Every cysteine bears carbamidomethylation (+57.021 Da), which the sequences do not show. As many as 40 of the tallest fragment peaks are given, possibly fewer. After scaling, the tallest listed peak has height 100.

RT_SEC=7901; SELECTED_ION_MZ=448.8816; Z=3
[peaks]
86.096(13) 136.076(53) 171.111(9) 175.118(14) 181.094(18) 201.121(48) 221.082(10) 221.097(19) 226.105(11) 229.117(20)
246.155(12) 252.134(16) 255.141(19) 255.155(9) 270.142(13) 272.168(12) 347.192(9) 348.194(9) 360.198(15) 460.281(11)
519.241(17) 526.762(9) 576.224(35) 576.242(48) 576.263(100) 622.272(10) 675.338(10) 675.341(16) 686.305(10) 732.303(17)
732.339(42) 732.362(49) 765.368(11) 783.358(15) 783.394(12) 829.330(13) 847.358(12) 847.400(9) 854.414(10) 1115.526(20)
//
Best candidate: DIPTAPQDM[Oxidation]NAR
Match probability: 0.99
Modifications: oxidation on M9 | Share of listed intensity explained: 22% | From protein: Uroplakin-2-like (LOC108696751, A0A8J0TBU3) | Position in protein: 161-172 | Organism: Xenopus laevis | Precursor neutral mass: 1343.623 Da | Residues the ladder does not order: D1-I2, P3-M9
Peak labels: 86.096: Imm-L/I | 175.118: y1 | 201.121: a2 | 229.117: b2 | 246.155: y2 | 252.134: internal PTA-H2O | 270.142: internal PTA | 360.198: y3 | 732.303: y6-H2O | 854.414: y8-CH4SO

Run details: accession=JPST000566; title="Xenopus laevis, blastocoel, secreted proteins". Species of origin: Xenopus laevis. For digestion, trypsin was used.